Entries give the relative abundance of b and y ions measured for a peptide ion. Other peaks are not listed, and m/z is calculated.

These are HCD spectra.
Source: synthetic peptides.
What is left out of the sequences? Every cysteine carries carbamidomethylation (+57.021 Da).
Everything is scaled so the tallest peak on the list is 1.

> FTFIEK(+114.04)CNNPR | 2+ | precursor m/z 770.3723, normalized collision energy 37
• mz[175.119]=0.17 [y1]
• mz[249.123]=0.29 [b2]
• mz[272.172]=0.38 [y2]
• mz[386.215]=0.09 [y3]
• mz[396.192]=0.04 [b3]
• mz[500.258]=0.12 [y4]
• mz[509.276]=0.04 [b4]
• mz[516.238]=0.04 [y7^2+]
• mz[660.288]=0.52 [y5]
• mz[902.426]=0.64 [y6]
• mz[1031.469]=1.00 [y7]
• mz[1144.553]=0.50 [y8]
• mz[1291.621]=0.26 [y9]
• mz[1392.669]=0.05 [y10]

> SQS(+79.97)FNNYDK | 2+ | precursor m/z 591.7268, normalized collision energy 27
• mz[147.113]=0.19 [y1]
• mz[216.098]=0.94 [b2]
• mz[262.140]=0.31 [y2]
• mz[383.096]=0.11 [b3]
• mz[425.203]=0.21 [y3]
• mz[539.246]=0.21 [y4]
• mz[548.211]=0.11 [y8^2+]
• mz[644.208]=0.03 [b5]
• mz[653.289]=0.47 [y5]
• mz[758.250]=0.03 [b6]
• mz[800.357]=0.71 [y6]
• mz[921.314]=0.06 [b7]
• mz[967.356]=1.00 [y7]

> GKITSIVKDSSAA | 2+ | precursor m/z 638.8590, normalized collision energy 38
• mz[161.092]=0.09 [y2]
• mz[186.124]=1.00 [b2]
• mz[248.124]=0.01 [y3]
• mz[299.208]=0.41 [b3]
• mz[400.255]=0.08 [b4]
• mz[487.287]=0.04 [b5]
• mz[578.278]=0.34 [y6]
• mz[600.372]=0.04 [b6]
• mz[677.346]=0.17 [y7]
• mz[699.440]=0.02 [b7]
• mz[790.430]=0.05 [y8]
• mz[877.463]=0.08 [y9]
• mz[978.510]=0.12 [y10]
• mz[1029.594]=0.01 [b10]
• mz[1091.594]=0.04 [y11]

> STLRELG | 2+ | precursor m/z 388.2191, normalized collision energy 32
• mz[189.087]=0.15 [b2]
• mz[189.123]=0.03 [y2]
• mz[229.640]=0.02 [b4^2+]
• mz[294.161]=0.01 [b5^2+]
• mz[458.272]=0.10 [b4]
• mz[474.267]=0.24 [y4]
• mz[587.351]=1.00 [y5]
• mz[688.399]=0.18 [y6]
• mz[700.399]=0.02 [b6]

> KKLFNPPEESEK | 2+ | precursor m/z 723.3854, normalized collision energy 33
• mz[147.113]=0.12 [y1]
• mz[257.197]=0.15 [b2]
• mz[276.155]=0.04 [y2]
• mz[363.187]=0.12 [y3]
• mz[370.281]=0.13 [b3]
• mz[408.193]=0.02 [y7^2+]
• mz[492.230]=0.08 [y4]
• mz[517.350]=0.09 [b4]
• mz[621.273]=0.02 [y5]
• mz[631.393]=0.16 [b5]
• mz[650.333]=0.01 [b11^2+]
• mz[659.338]=0.11 [y11^2+]
• mz[718.325]=0.17 [y6]
• mz[728.445]=0.03 [b6]
• mz[815.378]=1.00 [y7]
• mz[929.421]=0.17 [y8]
• mz[954.541]=0.03 [b8]
• mz[1076.490]=0.14 [y9]
• mz[1083.583]=0.03 [b9]
• mz[1170.615]=0.02 [b10]
• mz[1189.573]=0.17 [y10]
• mz[1299.658]=0.03 [b11]
• mz[1317.668]=0.03 [y11]

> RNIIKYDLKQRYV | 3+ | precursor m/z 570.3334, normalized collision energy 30
• mz[118.086]=0.07 [y1]
• mz[271.151]=0.04 [b2]
• mz[347.206]=0.17 [y5^2+]
• mz[384.235]=0.17 [b3]
• mz[394.742]=0.20 [b6^2+]
• mz[403.748]=0.93 [y6^2+]
• mz[437.251]=0.09 [y3]
• mz[452.256]=0.50 [b7^2+]
• mz[461.261]=0.20 [y7^2+]
• mz[497.319]=0.46 [b4]
• mz[508.798]=0.09 [b8^2+]
• mz[542.793]=0.30 [y8^2+]
• mz[565.309]=1.00 [y4]
• mz[572.846]=0.28 [b9^2+]
• mz[606.840]=0.07 [y9^2+]
• mz[625.414]=0.46 [b5]
• mz[636.875]=0.09 [b10^2+]
• mz[693.404]=0.50 [y5]
• mz[714.925]=0.07 [b11^2+]
• mz[788.478]=0.07 [b6]
• mz[806.488]=0.43 [y6]
• mz[903.505]=0.54 [b7]
• mz[921.515]=0.28 [y7]
• mz[1084.579]=0.13 [y8]

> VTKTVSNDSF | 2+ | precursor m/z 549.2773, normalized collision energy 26
• mz[166.086]=1.00 [y1]
• mz[201.123]=0.38 [b2]
• mz[253.118]=0.59 [y2]
• mz[329.218]=0.09 [b3]
• mz[365.708]=0.02 [b7^2+]
• mz[368.145]=0.10 [y3]
• mz[423.222]=0.40 [b8^2+]
• mz[430.266]=0.13 [b4]
• mz[449.219]=0.06 [y8^2+]
• mz[466.738]=0.46 [b9^2+]
• mz[482.188]=0.05 [y4]
• mz[499.743]=0.04 [y9^2+]
• mz[529.334]=0.33 [b5]
• mz[569.220]=0.29 [y5]
• mz[616.366]=0.13 [b6]
• mz[668.289]=0.05 [y6]
• mz[730.409]=0.10 [b7]
• mz[769.336]=0.07 [y7]
• mz[845.436]=0.61 [b8]
• mz[897.431]=0.61 [y8]
• mz[932.468]=0.51 [b9]
• mz[998.479]=0.33 [y9]

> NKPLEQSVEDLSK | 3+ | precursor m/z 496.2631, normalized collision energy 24
• mz[147.113]=0.06 [y1]
• mz[234.145]=0.13 [y2]
• mz[243.145]=0.11 [b2]
• mz[291.666]=0.18 [b5^2+]
• mz[296.153]=0.02 [y5^2+]
• mz[345.687]=0.11 [y6^2+]
• mz[347.229]=0.09 [y3]
• mz[355.695]=0.18 [b6^2+]
• mz[389.203]=0.09 [y7^2+]
• mz[399.211]=0.13 [b7^2+]
• mz[453.232]=0.08 [y8^2+]
• mz[453.282]=0.17 [b4]
• mz[462.256]=0.21 [y4]
• mz[570.780]=0.01 [b10^2+]
• mz[574.296]=0.02 [y10^2+]
• mz[582.325]=0.37 [b5]
• mz[591.298]=1.00 [y5]
• mz[622.822]=0.40 [y11^2+]
• mz[686.870]=0.41 [y12^2+]
• mz[690.367]=0.48 [y6]
• mz[710.383]=0.13 [b6]
• mz[777.399]=0.85 [y7]
• mz[797.415]=0.12 [b7]
• mz[896.484]=0.02 [b8]
• mz[905.457]=0.11 [y8]
• mz[1034.500]=0.02 [y9]
• mz[1140.553]=0.01 [b10]

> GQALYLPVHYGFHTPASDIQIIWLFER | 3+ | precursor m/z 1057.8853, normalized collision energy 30
• mz[175.119]=0.13 [y1]
• mz[186.087]=0.58 [b2]
• mz[257.124]=1.00 [b3]
• mz[370.208]=0.21 [b4]
• mz[451.230]=0.06 [y3]
• mz[533.272]=0.18 [b5]
• mz[564.314]=0.06 [y4]
• mz[646.356]=0.06 [b6]
• mz[750.393]=0.27 [y5]
• mz[794.430]=0.05 [y13^2+]
• mz[863.477]=0.21 [y6]
• mz[976.561]=0.15 [y7]
• mz[979.536]=0.03 [b9]
• mz[1104.620]=0.16 [y8]
• mz[1165.589]=0.11 [y19^2+]
• mz[1217.704]=0.19 [y9]
• mz[1263.650]=0.37 [y21^2+]
• mz[1332.731]=0.05 [y10]
• mz[1346.689]=0.05 [b12]
• mz[1419.763]=0.06 [y11]
• mz[1587.853]=0.42 [y13]
• mz[1688.901]=0.05 [y14]

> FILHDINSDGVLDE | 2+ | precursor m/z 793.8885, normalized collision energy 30
• mz[148.060]=0.56 [y1]
• mz[261.160]=0.09 [b2]
• mz[263.087]=1.00 [y2]
• mz[376.171]=0.39 [y3]
• mz[511.303]=0.13 [b4]
• mz[528.261]=0.08 [b9^2+]
• mz[556.772]=0.21 [b10^2+]
• mz[606.306]=0.03 [b11^2+]
• mz[626.330]=0.33 [b5]
• mz[739.414]=0.30 [b6]
• mz[853.457]=0.26 [b7]
• mz[940.489]=0.09 [b8]
• mz[1055.516]=0.20 [b9]
• mz[1112.537]=0.91 [b10]
• mz[1211.605]=0.82 [b11]
• mz[1324.690]=0.17 [b12]